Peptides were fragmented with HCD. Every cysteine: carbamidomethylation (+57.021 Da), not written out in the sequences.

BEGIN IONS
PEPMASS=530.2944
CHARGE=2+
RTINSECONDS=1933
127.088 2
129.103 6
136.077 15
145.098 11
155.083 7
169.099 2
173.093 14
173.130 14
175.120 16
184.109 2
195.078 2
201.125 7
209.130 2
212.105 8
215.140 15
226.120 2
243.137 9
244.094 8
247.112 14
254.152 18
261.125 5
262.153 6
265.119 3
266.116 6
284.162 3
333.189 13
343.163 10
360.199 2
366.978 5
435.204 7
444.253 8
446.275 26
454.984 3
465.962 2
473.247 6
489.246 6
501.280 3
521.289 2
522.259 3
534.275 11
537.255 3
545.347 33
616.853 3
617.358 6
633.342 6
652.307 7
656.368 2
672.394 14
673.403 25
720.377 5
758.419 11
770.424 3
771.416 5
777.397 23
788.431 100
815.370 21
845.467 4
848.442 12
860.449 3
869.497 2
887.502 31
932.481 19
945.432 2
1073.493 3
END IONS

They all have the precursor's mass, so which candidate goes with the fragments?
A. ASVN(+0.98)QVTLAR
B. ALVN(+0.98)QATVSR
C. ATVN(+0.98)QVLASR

Chosen: C (ATVN(+0.98)QVLASR). Counting the matched b and y ions gives 1 for A, 2 for B and 10 for C.

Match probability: 98%
Marked peaks: 175.120 = y(1), 262.153 = y(2), 333.189 = y(3), 446.275 = y(4), 545.347 = y(5), 673.403 = y(6), 788.431 = y(7), 887.502 = y(8), 444.253 = y(8)²⁺, 173.093 = b(2), 770.424 = y(7)-H2O, 869.497 = y(8)-H2O, 155.083 = b(2)-H2O, 254.152 = b(3)-H2O, 145.098 = a(2), 521.289 = p-H2O²⁺, 173.130 = internal TV-CO, 201.125 = internal TV, 244.094 = internal N(+0.98)Q, 343.163 = internal VN(+0.98)Q